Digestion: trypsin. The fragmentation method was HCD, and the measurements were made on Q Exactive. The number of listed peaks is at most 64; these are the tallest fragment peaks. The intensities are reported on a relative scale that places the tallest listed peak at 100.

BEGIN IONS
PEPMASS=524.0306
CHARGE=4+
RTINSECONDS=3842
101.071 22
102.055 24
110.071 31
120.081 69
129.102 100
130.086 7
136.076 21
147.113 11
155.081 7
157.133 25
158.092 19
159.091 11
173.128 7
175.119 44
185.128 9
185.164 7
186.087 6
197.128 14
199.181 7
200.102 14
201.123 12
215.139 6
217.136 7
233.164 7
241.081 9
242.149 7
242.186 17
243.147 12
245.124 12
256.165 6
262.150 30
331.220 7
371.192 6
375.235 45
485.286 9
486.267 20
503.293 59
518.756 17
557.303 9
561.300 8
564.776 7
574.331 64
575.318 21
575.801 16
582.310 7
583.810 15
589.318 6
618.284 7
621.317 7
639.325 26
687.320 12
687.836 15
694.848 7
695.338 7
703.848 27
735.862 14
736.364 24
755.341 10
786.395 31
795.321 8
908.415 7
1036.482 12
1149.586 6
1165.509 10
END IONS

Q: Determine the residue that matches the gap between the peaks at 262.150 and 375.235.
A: The residue mass of leucine or isoleucine (L/I) is 113.084, which matches the gap of 113.085.

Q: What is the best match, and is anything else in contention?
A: {"IKVDGQEHELQELAQISR": "almost certain"}

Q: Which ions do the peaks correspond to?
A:
mz,ion
101.071,Imm-Q
102.055,Imm-E
110.071,Imm-H
157.133,internal LA-CO
158.092,y1-NH3
173.128,internal IS-CO
175.119,y1
185.128,internal LA
186.087,internal GQ
200.102,internal AQ
201.123,internal IS
242.149,internal LQ
242.186,b2
243.147,y4-H2O++
245.124,y2-NH3
262.150,y2
371.192,internal ELQ
375.235,y3
485.286,y4-H2O
486.267,y4-NH3
503.293,y4
518.756,b9++
557.303,y5-NH3
574.331,y5
639.325,b11++
694.848,b12-H2O++
695.338,b12-NH3++
703.848,b12++
1149.586,b10

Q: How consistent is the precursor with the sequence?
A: Using the theoretical m/z of 524.0301, one obtains an error of +1.0 ppm.

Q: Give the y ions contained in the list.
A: y1, y2, y3, y4 and y5.